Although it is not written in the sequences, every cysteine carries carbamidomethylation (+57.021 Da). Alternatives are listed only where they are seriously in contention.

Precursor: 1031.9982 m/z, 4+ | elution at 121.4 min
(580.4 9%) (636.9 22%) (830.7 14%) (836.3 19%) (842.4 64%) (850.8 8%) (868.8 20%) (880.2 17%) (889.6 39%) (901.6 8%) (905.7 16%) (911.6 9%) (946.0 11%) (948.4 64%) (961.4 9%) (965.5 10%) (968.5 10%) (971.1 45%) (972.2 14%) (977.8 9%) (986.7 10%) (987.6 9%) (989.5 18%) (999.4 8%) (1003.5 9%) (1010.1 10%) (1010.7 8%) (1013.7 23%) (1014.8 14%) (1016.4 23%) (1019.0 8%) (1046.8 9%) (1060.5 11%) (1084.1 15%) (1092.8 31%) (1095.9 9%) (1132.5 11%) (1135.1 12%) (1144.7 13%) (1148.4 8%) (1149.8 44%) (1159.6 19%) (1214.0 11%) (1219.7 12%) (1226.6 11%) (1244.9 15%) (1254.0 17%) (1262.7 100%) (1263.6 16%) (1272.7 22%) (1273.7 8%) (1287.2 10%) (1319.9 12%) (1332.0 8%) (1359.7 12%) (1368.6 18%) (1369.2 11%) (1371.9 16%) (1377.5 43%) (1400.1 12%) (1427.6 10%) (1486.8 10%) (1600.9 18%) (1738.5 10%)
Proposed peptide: ALFDQDDRVVLVDNPENNEYPMAINSTNKDEVFVGR at M+1
Confidence: 90%
Elemental formula: C178H275N49O62S; Theoretical neutral mass: 4122.9593 Da; Intensity explained: 47%; Cleavages seen: 9 of 35; Taxon: Staphylococcus aureus; Order not fixed by the main ion series: A1-R8, P15-E16, N17-Y20, P21-R36
Fragment assignments: y16^2 889.6 | y20^2 1149.8 | y22^2 1262.7 | y22^3 842.4 | y23^2 1319.9 | y24^2 1377.5 | y26^3 989.5 | b8 961.4 | b9 1060.5 | b10 1159.6 | b10^2 580.4 | b11 1272.7 | b11^2 636.9 | b12 1371.9 | b13 1486.8 | b14 1600.9 | b17^2 or y17^2 971.1 | y19^2 or b19^2 1092.8 | b11 M+1 1273.7

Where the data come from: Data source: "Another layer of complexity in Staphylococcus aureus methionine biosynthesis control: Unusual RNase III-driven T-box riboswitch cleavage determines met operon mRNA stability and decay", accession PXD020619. Source species: Staphylococcus aureus subsp. aureus str. Newman. Protein digestion was performed with trypsin. Fragmentation: CID. Low-resolution MS/MS; allow 0.5 m/z on fragment masses.